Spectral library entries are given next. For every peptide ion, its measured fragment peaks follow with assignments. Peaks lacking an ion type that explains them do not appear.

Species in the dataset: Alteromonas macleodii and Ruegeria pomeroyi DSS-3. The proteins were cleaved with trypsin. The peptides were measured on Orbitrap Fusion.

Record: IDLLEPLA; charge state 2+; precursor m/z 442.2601
mz[183.149]=46 "internal-PL-CO"
mz[199.180]=17 "internal-LL-CO"
mz[201.123]=24 "a2"
mz[203.139]=17 "y2"
mz[209.092]=3 "internal-EP-H2O"
mz[211.144]=39 "internal-PL"
mz[215.138]=5 "internal-LE-CO"
mz[227.102]=14 "internal-EP"
mz[227.174]=21 "internal-LL"
mz[229.118]=49 "b2"
mz[243.133]=30 "internal-LE"
mz[300.191]=28 "y3"
mz[314.207]=7 "a3"
mz[340.187]=16 "internal-LEP"
mz[342.202]=100 "b3"
mz[356.217]=12 "internal-LLE"
mz[427.291]=15 "a4"
mz[455.284]=23 "b4"
mz[471.245]=50 "internal-DLLE"
mz[556.332]=11 "a5"
mz[584.328]=27 "b5"
Match confidence: 0.99

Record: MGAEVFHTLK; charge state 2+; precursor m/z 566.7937
mz[161.074]=24 "a2"
mz[189.069]=100 "b2"
mz[260.106]=65 "b3"
mz[260.197]=13 "y2"
mz[361.246]=33 "y3"
mz[389.148]=21 "b4"
mz[480.293]=23 "y4-H2O"
mz[498.305]=40 "y4"
mz[501.278]=13 "y9++"
mz[645.372]=49 "y5"
mz[744.443]=42 "y6"
mz[873.484]=28 "y7"
mz[944.519]=21 "y8"
mz[1001.539]=73 "y9"
Match confidence: 0.99

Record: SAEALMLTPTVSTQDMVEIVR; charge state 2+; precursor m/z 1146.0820
mz[159.076]=5 "b2"
mz[175.119]=5 "y1"
mz[185.128]=4 "internal-AL"
mz[197.129]=5 "internal-LT-H2O"
mz[199.107]=1 "internal-TP"
mz[201.087]=6 "internal-AE"
mz[215.139]=1 "internal-LT"
mz[217.137]=2 "internal-LM-CO"
mz[245.131]=4 "internal-LM"
mz[270.108]=2 "b3-H2O"
mz[274.187]=2 "y2"
mz[288.119]=9 "b3"
mz[314.172]=3 "internal-EAL"
mz[316.168]=3 "internal-ALM"
mz[341.146]=10 "b4-H2O"
mz[346.178]=3 "internal-MLT"
mz[359.156]=19 "b4"
mz[387.273]=4 "y3"
mz[444.245]=7 "a5"
mz[454.230]=11 "b5-H2O"
mz[472.241]=16 "b5"
mz[516.313]=4 "y4"
mz[575.282]=3 "a6"
mz[585.263]=6 "b6-H2O"
mz[603.278]=9 "b6"
mz[615.382]=2 "y5"
mz[698.354]=3 "b7-H2O"
mz[716.361]=4 "b7"
mz[737.886]=2 "y13++"
mz[746.422]=13 "y6"
mz[799.403]=3 "b8-H2O"
mz[817.414]=4 "b8"
mz[861.448]=2 "y7"
mz[989.500]=3 "y8"
mz[1090.555]=3 "y9"
mz[1177.586]=15 "y10"
mz[1276.650]=3 "y11"
mz[1377.702]=4 "y12"
mz[1430.719]=2 "b14"
mz[1456.737]=10 "y13-H2O"
mz[1474.757]=100 "y13"
mz[1557.790]=3 "y14-H2O"
mz[1575.806]=35 "y14"
mz[1670.860]=3 "y15-H2O"
mz[1688.891]=19 "y15"
mz[1819.921]=10 "y16"
Match confidence: 0.99

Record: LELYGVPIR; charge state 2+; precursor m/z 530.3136
mz[157.097]=2 "internal-GV"
mz[157.108]=2 "y1-H2O"
mz[158.092]=4 "y1-NH3"
mz[169.133]=4 "internal-VP-CO"
mz[175.119]=32 "y1"
mz[183.149]=10 "internal-PI-CO"
mz[197.129]=8 "internal-VP"
mz[211.144]=7 "internal-PI"
mz[215.139]=80 "a2"
mz[221.092]=3 "internal-YG"
mz[225.123]=2 "b2-H2O"
mz[243.134]=100 "b2"
mz[249.159]=17 "internal-LY-CO"
mz[271.175]=3 "y5++"
mz[277.154]=7 "internal-LY"
mz[288.202]=2 "y2"
mz[320.161]=2 "internal-YGV"
mz[356.218]=10 "b3"
mz[368.229]=32 "y3-NH3"
mz[385.255]=34 "y3"
mz[484.324]=7 "y4"
mz[541.345]=80 "y5"
mz[687.383]=3 "y6-NH3"
mz[704.408]=80 "y6"
mz[817.492]=73 "y7"
mz[928.518]=5 "y8-H2O"
mz[946.534]=15 "y8"
Match confidence: 0.99

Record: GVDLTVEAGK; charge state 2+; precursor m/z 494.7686
mz[157.097]=94 "b2"
mz[173.093]=2 "internal-EA-CO"
mz[173.128]=18 "internal-TV-CO"
mz[183.076]=3 "internal-EA-H2O"
mz[183.113]=7 "internal-TV-H2O"
mz[186.123]=10 "y2-H2O"
mz[187.108]=5 "y2-NH3"
mz[187.143]=5 "internal-LT-CO"
mz[197.128]=4 "internal-LT-H2O"
mz[201.085]=2 "internal-EA"
mz[201.123]=68 "internal-TV"
mz[204.134]=39 "y2"
mz[215.103]=7 "internal-VD"
mz[215.138]=7 "internal-LT"
mz[229.118]=29 "internal-DL"
mz[254.113]=2 "b3-H2O"
mz[257.161]=3 "y3-H2O"
mz[258.108]=2 "internal-EAG"
mz[272.124]=83 "b3"
mz[275.171]=82 "y3"
mz[300.155]=6 "internal-VEA"
mz[312.155]=32 "internal-DLT-H2O"
mz[330.165]=44 "internal-DLT"
mz[357.176]=2 "internal-VEAG"
mz[357.213]=7 "a4"
mz[385.210]=3 "b4"
mz[386.203]=34 "y4-H2O"
mz[401.201]=7 "internal-TVEA"
mz[404.214]=60 "y4"
mz[407.720]=5 "y8-H2O++"
mz[429.236]=6 "internal-VDLT"
mz[443.249]=3 "internal-LTVE"
mz[468.246]=3 "b5-H2O"
mz[485.274]=2 "y5-H2O"
mz[485.765]=4 "prec-H2O++"
mz[486.260]=5 "b5"
mz[503.282]=48 "y5"
mz[586.318]=5 "y6-H2O"
mz[604.329]=95 "y6"
mz[699.404]=4 "y7-H2O"
mz[717.413]=34 "y7"
mz[814.429]=14 "y8-H2O"
mz[832.440]=100 "y8"
Match confidence: 0.99